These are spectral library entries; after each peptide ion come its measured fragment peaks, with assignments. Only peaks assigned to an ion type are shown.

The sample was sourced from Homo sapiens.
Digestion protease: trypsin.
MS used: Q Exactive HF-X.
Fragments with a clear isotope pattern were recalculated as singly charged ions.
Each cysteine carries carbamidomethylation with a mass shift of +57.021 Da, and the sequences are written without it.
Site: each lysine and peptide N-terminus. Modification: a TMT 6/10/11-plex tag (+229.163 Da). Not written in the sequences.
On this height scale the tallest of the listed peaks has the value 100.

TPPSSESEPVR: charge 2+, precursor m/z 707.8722
102.055  2 "imm. E"
112.087  2 "imm. R-NH3"
158.092  3 "y1-NH3+"
169.134  4 "internal-PV-CO"
175.119  28 "y1+"
185.092  1 "internal-PS"
195.113  1 "internal-PP"
197.129  4 "internal-PV"
199.072  1 "internal-SE-H2O"
217.082  1 "internal-SE"
230.170  39 "cleaved tag"
257.161  5 "y2-NH3+"
303.223  32 "a1+"
331.218  47 "b1+"
354.214  14 "y3-NH3+"
371.240  27 "y3+"
498.219  4 "internal-PPSSE"
585.252  2 "internal-PPSSES"
587.316  12 "y5+"
612.356  2 "b4+"
716.359  1 "y6+"
803.388  3 "y7+"
828.433  3 "b6+"
890.423  7 "y8+"
897.453  1 "b7-H2O+"
915.463  2 "b7+"
987.474  30 "y9+"
1016.509  3 "a8+"
1044.505  10 "b8+"
1066.519  4 "y10-H2O+"
1067.500  6 "y10-NH3+"
1084.527  100 "y10+"
1141.553  2 "b9+"
1414.739  78 "parent+"
Estimated confidence: 0.99